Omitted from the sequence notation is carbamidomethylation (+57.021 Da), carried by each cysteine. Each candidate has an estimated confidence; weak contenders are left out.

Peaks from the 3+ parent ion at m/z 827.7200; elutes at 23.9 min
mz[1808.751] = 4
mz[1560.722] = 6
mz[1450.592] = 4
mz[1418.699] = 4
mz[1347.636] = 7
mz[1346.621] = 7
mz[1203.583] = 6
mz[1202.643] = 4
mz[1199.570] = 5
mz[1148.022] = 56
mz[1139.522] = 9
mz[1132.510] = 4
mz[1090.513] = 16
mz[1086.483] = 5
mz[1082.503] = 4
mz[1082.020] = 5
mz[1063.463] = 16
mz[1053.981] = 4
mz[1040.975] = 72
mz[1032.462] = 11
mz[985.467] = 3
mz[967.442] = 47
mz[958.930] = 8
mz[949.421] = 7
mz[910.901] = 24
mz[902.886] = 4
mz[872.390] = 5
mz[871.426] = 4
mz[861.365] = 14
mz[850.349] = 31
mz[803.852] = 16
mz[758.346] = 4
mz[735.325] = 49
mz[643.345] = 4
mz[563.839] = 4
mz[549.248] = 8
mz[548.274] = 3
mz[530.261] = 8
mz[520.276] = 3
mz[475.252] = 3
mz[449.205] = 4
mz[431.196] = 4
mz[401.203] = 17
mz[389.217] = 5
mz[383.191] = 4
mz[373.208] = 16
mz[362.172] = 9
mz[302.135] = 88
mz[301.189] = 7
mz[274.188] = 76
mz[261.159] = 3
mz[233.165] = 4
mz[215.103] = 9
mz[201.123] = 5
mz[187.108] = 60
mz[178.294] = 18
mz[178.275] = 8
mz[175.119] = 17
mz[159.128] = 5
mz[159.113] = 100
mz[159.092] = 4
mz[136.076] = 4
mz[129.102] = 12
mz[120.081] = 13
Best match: SVDVFLVDRGNSENVDWCDVR
Confidence: 0.99
Calculated mass: 2480.1390 Da | Precursor mass error: -0.3 ppm | Matched intensity: 85% | Cleavages seen: 16 of 20 | Protein match: Tudor domain-containing protein 6 (Tdrd6, P61407) | Location: 570-590 | Residues whose order the peaks leave open: S1-V2, G10-E13
Fragment annotation: y1 (175.119); y2 (274.188); y3 (389.217); y4 (549.248); y5 (735.325); y6 (850.349); y7 (949.421); y8 (1063.463); y12 (1450.592); y13(2+) (803.852); y14(2+) (861.365); y15(2+) (910.901); y16(2+) (967.442); y17(2+) (1040.975); y18(2+) (1090.513); y19(2+) (1148.022); b2 (187.108); b3 (302.135); b4 (401.203); b5 (548.274); b13 (1418.699); y16-NH3(2+) (958.930); y17-NH3(2+) (1032.462); y19-NH3(2+) (1139.522); b4-H2O (383.191); b5-H2O (530.261); b6-H2O (643.345); b14-NH3(2+) (758.346); a2 (159.113); a4 (373.208); a5 (520.276); int(VD) (215.103); int(FL-CO) (233.165); int(FL) (261.159); int(DVF) (362.172); int(DVFL) (475.252); F immonium (120.081); W immonium (159.092)

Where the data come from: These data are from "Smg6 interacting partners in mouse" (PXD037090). The sample is from Mus musculus. Sample conditions: material: chromatoid body from testis; genotype: control (Smg6 floxed, Ngn3-Cre negative); extract: DDX4 immunoprecipitation (chromatoid body isolation). The digesting enzyme was trypsin. Acquisition details: instrument LTQ Orbitrap Elite, fragmentation HCD.